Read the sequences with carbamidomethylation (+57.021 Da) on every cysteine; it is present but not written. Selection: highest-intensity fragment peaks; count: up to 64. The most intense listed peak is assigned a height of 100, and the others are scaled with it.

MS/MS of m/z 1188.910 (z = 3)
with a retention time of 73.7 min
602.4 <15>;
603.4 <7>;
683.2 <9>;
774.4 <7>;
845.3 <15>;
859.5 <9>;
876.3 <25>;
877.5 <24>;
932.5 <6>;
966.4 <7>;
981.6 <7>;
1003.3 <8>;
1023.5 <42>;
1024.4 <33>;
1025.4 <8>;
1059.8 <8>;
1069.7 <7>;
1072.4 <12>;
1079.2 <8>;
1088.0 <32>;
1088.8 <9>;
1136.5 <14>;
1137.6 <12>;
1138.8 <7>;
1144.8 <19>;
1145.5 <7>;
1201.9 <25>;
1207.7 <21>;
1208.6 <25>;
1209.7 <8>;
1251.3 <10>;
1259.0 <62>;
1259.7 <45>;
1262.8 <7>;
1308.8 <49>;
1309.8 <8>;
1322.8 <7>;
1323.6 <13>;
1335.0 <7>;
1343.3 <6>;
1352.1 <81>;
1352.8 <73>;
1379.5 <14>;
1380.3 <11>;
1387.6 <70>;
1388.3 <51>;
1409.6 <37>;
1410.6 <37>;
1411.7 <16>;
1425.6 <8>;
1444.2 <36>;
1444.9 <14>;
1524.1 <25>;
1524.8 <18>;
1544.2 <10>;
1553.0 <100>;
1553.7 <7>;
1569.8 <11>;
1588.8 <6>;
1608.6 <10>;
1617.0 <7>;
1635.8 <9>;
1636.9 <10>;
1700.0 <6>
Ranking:
#1 EGFQGCLASVDLNGRLPDLISDALFCNGQIER [very high]
Modified residues: only the fixed ones
Theoretical neutral mass: 3563.7137 Da
Bond coverage: 17 of 31
Measured neutral mass: 3563.708 Da
Stretches of unproven order: E1-G5, S9-V10, D11-L12, G14-L16, P17-D18, G28-R32
Fragment matches:
602.4 <15> y5;
603.4 <7> y5 M+1;
683.2 <9> n/a;
774.4 <7> b7-H2O;
845.3 <15> b8-H2O;
859.5 <9> b16^2+;
876.3 <25> y7;
877.5 <24> n/a;
932.5 <6> b9-H2O;
966.4 <7> n/a;
981.6 <7> n/a;
1003.3 <8> n/a;
1023.5 <42> y8;
1024.4 <33> y8 M+1;
1025.4 <8> n/a;
1059.8 <8> n/a;
1069.7 <7> b20-H2O^2+;
1072.4 <12> n/a;
1079.2 <8> n/a;
1088.0 <32> y19^2+;
1088.8 <9> n/a;
1136.5 <14> y9;
1137.6 <12> y9 M+1;
1138.8 <7> n/a;
1144.8 <19> y20^2+;
1145.5 <7> n/a;
1201.9 <25> n/a;
1207.7 <21> y10;
1208.6 <25> n/a;
1209.7 <8> n/a;
1251.3 <10> n/a;
1259.0 <62> y22^2+;
1259.7 <45> b12-H2O;
1262.8 <7> b24-H2O^2+;
1308.8 <49> n/a;
1309.8 <8> n/a;
1322.8 <7> y11;
1323.6 <13> n/a;
1335.0 <7> n/a;
1343.3 <6> n/a;
1352.1 <81> y24^2+;
1352.8 <73> n/a;
1379.5 <14> n/a;
1380.3 <11> n/a;
1387.6 <70> y25^2+;
1388.3 <51> n/a;
1409.6 <37> y12;
1410.6 <37> y12 M+1;
1411.7 <16> n/a;
1425.6 <8> b26^2+;
1444.2 <36> y26^2+;
1444.9 <14> n/a;
1524.1 <25> y27^2+;
1524.8 <18> n/a;
1544.2 <10> n/a;
1553.0 <100> n/a;
1553.7 <7> n/a;
1569.8 <11> n/a;
1588.8 <6> n/a;
1608.6 <10> n/a;
1617.0 <7> n/a;
1635.8 <9> y14;
1636.9 <10> y14 M+1;
1700.0 <6> b16-H2O

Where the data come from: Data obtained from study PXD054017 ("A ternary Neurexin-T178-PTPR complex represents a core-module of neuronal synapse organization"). Organisms in this study: Mus musculus and Rattus norvegicus. Sample conditions: material: brain membrane fraction; treatment: affinity purification with anti-NRX1A; method: Orbitrap Elite, CID top10. The digestion used trypsin. Fragment ions were generated by CID. Fragment masses are of low resolution, good to about 0.5 m/z.